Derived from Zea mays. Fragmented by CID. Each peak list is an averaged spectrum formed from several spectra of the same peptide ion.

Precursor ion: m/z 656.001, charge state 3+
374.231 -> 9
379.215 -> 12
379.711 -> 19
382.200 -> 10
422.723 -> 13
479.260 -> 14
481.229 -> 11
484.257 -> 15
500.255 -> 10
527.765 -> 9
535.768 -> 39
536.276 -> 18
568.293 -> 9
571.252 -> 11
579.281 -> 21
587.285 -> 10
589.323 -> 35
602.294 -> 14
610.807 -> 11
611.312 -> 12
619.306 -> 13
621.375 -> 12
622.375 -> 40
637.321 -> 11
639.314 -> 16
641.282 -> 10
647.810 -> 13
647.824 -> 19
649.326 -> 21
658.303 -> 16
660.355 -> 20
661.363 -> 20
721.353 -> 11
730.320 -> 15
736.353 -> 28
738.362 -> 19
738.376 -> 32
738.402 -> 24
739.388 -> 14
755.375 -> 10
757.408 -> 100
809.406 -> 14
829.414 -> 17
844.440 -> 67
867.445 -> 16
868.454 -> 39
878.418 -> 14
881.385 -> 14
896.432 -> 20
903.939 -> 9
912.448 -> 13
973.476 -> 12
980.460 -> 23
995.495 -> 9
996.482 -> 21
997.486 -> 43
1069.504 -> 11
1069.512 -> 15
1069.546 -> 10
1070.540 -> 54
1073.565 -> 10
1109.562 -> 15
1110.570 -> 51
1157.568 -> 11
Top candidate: AAPAPAASTASPESPASGAVAGK (confidence 0.99)
Molecular formula: C83H136N24O31
Monoisotopic mass: 1964.9803 Da
Explained intensity: 44%
Cleavages seen: 12 of 22
Peak assignments:
374.231 -> 9 [y4]
379.215 -> 12 [y9^2]
379.711 -> 19 [?]
382.200 -> 10 [?]
422.723 -> 13 [y10^2]
479.260 -> 14 [b6]
481.229 -> 11 [?]
484.257 -> 15 [?]
500.255 -> 10 [?]
527.765 -> 9 [?]
535.768 -> 39 [y12^2]
536.276 -> 18 [y12^2 M+1]
568.293 -> 9 [?]
571.252 -> 11 [?]
579.281 -> 21 [y13^2]
587.285 -> 10 [?]
589.323 -> 35 [y7]
602.294 -> 14 [?]
610.807 -> 11 [?]
611.312 -> 12 [?]
619.306 -> 13 [b8-18]
621.375 -> 12 [?]
622.375 -> 40 [?]
637.321 -> 11 [b8]
639.314 -> 16 [?]
641.282 -> 10 [?]
647.810 -> 13 [?]
647.824 -> 19 [?]
649.326 -> 21 [?]
658.303 -> 16 [?]
660.355 -> 20 [y8]
661.363 -> 20 [?]
721.353 -> 11 [?]
730.320 -> 15 [?]
736.353 -> 28 [?]
738.362 -> 19 [?]
738.376 -> 32 [b9]
738.402 -> 24 [?]
739.388 -> 14 [y9-18]
755.375 -> 10 [?]
757.408 -> 100 [y9]
809.406 -> 14 [b10]
829.414 -> 17 [?]
844.440 -> 67 [y10]
867.445 -> 16 [?]
868.454 -> 39 [?]
878.418 -> 14 [b11-18]
881.385 -> 14 [?]
896.432 -> 20 [b11]
903.939 -> 9 [y21-17^2]
912.448 -> 13 [y21^2]
973.476 -> 12 [y11]
980.460 -> 23 [?]
995.495 -> 9 [?]
996.482 -> 21 [?]
997.486 -> 43 [?]
1069.504 -> 11 [?]
1069.512 -> 15 [?]
1069.546 -> 10 [?]
1070.540 -> 54 [y12]
1073.565 -> 10 [?]
1109.562 -> 15 [?]
1110.570 -> 51 [?]
1157.568 -> 11 [y13]